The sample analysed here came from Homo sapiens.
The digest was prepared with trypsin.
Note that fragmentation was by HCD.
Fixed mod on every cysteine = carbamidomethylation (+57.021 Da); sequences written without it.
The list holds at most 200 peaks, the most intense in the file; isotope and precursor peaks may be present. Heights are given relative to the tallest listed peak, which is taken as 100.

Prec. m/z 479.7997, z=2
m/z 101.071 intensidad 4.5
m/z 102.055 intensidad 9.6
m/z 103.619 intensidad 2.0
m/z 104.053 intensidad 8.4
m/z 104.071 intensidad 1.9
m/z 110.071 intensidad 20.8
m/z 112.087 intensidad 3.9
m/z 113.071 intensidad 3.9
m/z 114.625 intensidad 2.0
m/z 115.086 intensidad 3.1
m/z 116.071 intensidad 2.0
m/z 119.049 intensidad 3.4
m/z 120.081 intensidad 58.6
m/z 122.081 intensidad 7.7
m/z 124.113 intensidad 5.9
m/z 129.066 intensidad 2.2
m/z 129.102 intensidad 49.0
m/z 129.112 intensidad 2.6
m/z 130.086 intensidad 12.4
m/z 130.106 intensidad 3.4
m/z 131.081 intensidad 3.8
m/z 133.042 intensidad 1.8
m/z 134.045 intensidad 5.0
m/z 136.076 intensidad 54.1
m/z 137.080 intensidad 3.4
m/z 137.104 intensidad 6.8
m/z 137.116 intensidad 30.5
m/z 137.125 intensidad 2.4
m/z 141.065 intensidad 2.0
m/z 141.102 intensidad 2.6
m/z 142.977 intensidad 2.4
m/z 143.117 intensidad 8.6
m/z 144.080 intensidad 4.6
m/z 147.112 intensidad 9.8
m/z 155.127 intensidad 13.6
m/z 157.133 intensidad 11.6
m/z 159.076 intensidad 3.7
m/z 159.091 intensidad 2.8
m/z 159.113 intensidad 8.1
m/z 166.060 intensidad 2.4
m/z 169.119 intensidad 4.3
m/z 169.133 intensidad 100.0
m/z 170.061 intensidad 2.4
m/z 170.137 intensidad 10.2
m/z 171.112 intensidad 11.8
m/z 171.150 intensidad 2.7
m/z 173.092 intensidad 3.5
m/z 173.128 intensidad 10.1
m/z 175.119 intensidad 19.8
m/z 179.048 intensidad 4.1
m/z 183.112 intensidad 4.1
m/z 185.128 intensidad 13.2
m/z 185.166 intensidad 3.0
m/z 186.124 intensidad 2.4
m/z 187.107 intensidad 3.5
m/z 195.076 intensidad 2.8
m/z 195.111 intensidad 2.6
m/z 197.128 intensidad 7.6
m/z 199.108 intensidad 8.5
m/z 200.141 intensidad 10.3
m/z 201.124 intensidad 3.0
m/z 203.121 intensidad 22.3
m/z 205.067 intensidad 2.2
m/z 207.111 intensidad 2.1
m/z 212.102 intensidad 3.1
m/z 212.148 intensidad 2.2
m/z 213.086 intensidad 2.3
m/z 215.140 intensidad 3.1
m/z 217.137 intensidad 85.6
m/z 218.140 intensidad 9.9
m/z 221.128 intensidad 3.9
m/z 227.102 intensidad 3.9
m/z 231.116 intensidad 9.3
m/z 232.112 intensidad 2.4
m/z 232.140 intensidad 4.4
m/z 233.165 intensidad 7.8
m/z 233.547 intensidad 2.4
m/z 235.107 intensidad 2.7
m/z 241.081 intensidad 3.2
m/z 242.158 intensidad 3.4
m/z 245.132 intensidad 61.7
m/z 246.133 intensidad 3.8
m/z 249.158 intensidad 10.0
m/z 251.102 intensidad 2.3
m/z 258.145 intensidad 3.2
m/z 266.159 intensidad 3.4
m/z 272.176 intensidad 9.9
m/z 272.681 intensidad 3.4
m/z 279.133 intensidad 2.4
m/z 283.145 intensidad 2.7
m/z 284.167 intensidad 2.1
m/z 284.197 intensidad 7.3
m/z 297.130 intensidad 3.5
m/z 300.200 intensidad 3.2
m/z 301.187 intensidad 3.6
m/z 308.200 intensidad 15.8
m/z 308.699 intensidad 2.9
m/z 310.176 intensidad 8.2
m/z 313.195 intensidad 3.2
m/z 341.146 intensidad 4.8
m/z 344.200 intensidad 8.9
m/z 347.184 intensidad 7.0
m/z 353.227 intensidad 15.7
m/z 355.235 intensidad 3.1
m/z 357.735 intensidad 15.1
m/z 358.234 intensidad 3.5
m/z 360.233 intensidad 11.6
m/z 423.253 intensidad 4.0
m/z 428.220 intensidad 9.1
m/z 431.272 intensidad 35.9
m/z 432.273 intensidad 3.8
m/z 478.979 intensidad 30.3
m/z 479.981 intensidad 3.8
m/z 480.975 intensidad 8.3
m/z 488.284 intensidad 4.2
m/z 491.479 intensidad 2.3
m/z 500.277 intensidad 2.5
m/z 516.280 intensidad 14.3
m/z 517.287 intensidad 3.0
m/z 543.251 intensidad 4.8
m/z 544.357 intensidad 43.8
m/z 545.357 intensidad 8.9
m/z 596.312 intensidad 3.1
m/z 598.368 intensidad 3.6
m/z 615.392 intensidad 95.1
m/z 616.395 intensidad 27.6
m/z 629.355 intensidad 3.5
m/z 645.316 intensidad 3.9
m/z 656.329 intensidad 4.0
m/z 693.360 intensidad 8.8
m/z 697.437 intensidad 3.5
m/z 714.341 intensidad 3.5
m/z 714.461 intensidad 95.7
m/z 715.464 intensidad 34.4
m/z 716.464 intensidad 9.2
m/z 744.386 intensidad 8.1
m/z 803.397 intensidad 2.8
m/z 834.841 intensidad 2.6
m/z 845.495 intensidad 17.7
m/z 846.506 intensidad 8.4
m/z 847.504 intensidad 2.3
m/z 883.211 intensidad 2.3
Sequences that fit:
- LMVALAKGR: secure, 99%
PTMs: none
Elemental formula: C42H79N13O10S
Precursor mass error: +5.7 ppm
Share of listed intensity explained: 49%
Observed mass: 957.585 Da
Order taken from the database: none
Matched peaks:
104.05: immonium M
112.09: immonium R-NH3
129.11: immonium R
143.12: VA-CO internal
157.13: AL-CO internal
171.11: VA internal
175.12: y1
185.13: AL internal
186.12: KG internal
200.14: AK internal
203.12: MV-CO internal
217.14: a2
218.14: a2 iso1
231.12: MV internal
232.14: y2
245.13: b2
246.13: b2 iso1
272.68: y5++
284.20: VAL internal
308.20: y6++
308.70: y6++ iso1
344.20: b3
355.24: VALA internal
357.74: y7++
358.23: y7++ iso1
360.23: y3
423.25: y8++
431.27: y4
432.27: y4 iso1
544.36: y5
545.36: y5 iso1
598.37: y6-NH3
615.39: y6
616.40: y6 iso1
697.44: y7-NH3
714.46: y7
715.46: y7 iso1
716.46: y7 iso2
845.50: y8
846.51: y8 iso1
847.50: y8 iso2